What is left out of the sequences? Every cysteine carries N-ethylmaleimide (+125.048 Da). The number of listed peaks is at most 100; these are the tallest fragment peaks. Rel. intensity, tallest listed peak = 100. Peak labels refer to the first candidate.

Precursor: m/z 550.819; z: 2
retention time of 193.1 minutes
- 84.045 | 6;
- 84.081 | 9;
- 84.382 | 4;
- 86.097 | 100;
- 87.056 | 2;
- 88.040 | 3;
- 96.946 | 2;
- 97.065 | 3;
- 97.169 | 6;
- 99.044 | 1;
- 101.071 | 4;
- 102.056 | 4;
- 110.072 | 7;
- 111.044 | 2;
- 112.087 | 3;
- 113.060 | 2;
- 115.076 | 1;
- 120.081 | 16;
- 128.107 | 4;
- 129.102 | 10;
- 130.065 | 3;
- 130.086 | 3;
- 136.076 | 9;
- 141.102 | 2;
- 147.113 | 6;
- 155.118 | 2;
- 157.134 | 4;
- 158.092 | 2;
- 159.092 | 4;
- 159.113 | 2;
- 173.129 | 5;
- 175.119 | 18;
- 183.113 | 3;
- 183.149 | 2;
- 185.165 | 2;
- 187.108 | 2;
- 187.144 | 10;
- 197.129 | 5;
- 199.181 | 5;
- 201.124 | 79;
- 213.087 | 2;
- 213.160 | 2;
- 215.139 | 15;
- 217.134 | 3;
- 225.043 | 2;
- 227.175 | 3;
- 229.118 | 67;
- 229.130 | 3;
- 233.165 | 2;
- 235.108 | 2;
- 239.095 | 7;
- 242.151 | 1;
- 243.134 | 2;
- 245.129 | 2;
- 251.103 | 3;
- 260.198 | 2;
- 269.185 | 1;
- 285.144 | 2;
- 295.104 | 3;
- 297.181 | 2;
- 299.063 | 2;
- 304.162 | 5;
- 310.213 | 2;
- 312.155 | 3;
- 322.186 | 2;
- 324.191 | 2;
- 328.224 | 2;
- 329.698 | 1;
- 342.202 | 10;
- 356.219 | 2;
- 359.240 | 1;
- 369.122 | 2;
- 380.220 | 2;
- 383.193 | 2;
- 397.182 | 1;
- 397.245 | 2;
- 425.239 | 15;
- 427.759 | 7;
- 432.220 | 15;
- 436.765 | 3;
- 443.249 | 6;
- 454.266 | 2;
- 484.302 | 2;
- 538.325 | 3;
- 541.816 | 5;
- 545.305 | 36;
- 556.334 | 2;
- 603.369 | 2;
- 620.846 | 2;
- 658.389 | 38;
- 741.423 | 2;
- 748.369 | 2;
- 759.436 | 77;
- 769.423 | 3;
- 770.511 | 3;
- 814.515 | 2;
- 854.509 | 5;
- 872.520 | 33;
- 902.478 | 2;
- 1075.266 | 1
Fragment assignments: y1 = 175.119, y2 = 304.162, y3 = 432.220, y4 = 545.305, y5 = 658.389, y5^2+ = 329.698, y6 = 759.436, y6^2+ = 380.220, y7 = 872.520, y7^2+ = 436.765, b2 = 229.118, b3 = 342.202, b4 = 443.249, b5 = 556.334, y1-17 = 158.092, y6-18 = 741.423, y7-18 = 854.509, y7-18^2+ = 427.759, y8-18^2+ = 484.302, b3-18 = 324.191, b4-18 = 425.239, b5-18 = 538.325, a1 = 88.040, a2 = 201.124, precursor-18^2+ = 541.816, internal LT-28 = 187.144, internal LT-18 = 197.129, internal LL-28 = 199.181, internal LT = 215.139, internal LL = 227.175, internal LQ = 242.151, internal LLT-18 = 310.213, internal LLT = 328.224, immonium E-18 = 84.045, immonium L/I = 86.097, immonium Q = 101.071, immonium E = 102.056, immonium R-17 = 112.087
Proposed peptide: DLLTLLQER [confident]
Elemental formula: C48H85N13O16
Matched intensity: 76%
Species: Drosophila melanogaster
Measured neutral mass: 1099.623 Da
Residues the ladder does not order: D1-L2

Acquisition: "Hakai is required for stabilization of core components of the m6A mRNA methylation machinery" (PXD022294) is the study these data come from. The sample was sourced from Drosophila melanogaster. S2R+ cells depleted by dsRNA over 6 days, MG132 for 6 h before RIPA lysis; SILAC heavy/light lysates mixed 1:1, in-gel trypsin digestion, C18 StageTips; LC-MS/MS on Q Exactive Plus, MaxQuant quantification. For digestion, trypsin was used. MS2 spectra: HCD, acquired on Q Exactive Plus.